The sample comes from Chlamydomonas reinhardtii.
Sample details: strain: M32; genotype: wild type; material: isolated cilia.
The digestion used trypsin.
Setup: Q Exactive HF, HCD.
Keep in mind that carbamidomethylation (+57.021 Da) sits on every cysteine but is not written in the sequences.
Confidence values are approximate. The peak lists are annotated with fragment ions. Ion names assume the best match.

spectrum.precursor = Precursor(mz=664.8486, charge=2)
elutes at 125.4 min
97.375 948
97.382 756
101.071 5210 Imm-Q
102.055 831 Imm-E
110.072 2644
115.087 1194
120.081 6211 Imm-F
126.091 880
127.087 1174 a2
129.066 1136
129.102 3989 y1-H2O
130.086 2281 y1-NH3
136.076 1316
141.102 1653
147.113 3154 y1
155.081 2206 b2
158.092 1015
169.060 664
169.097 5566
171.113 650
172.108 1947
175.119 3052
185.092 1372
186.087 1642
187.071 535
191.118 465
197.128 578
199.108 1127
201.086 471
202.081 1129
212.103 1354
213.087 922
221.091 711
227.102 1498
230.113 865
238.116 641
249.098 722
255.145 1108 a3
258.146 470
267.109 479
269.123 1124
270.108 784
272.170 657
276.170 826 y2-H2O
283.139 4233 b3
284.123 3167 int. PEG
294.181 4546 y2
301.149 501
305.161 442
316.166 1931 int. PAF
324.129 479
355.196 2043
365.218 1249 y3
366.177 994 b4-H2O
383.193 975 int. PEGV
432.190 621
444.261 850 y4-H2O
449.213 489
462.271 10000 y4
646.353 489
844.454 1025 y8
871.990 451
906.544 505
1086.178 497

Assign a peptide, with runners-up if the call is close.
1) PGQTTPEGVPAFK: high, 99%

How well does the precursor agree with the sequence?
Compared with the calculated m/z (664.8459), the error amounts to +4.1 ppm.

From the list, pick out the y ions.
y1, y2, y3, y4 and y8.